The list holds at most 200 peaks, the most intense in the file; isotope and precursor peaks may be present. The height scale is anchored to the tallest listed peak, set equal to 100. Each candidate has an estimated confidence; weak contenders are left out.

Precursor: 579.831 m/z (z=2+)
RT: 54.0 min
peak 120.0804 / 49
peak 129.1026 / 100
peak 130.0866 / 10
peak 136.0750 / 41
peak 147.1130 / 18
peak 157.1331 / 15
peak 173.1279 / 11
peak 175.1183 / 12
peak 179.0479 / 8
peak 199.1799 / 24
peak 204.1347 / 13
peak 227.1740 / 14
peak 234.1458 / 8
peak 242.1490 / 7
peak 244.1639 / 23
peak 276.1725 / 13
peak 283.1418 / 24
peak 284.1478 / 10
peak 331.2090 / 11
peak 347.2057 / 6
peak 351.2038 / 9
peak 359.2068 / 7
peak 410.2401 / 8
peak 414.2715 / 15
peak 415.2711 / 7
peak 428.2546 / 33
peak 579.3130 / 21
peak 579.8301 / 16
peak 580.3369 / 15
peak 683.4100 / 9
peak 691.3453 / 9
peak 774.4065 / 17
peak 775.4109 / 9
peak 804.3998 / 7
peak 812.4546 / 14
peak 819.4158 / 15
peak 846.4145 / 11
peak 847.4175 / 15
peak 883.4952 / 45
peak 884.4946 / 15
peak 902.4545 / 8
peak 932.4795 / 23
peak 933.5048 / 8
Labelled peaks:
- y1, 147.1130
- y2, 244.1639
- y4, 428.2546
- y7, 683.4100
- y8, 812.4546
- y9, 883.4952
- b2, 276.1725
- b3, 347.2057
- y1-H2O, 129.1026
- y1-NH3, 130.0866
- y4-H2O, 410.2401
- precursor^2+, 579.8301
- imm. F, 120.0804
- precursor^2+ iso1, 580.3369
- y9 iso1, 884.4946
Best hit: FKAEAALPSPK (99%)
Mods: none | Chemical formula: C54H87N13O15 | Calculated monoisotopic mass: 1157.6445 Da | Share of listed intensity explained: 50% | Organism: Rattus norvegicus | Neutral mass: 1157.647 Da | Order not shown by the fragments: F1-K2, A5-L7, P8-S9

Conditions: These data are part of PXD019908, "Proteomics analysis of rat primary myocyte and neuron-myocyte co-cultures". Sample from Rattus norvegicus. Experimental condition: material: neonatal cardiomyocyte and sympathetic neuron co-culture cells; treatment: co-culture with sympathetic stellate neurons. Cleavage enzyme: trypsin. Source instrument: Q Exactive.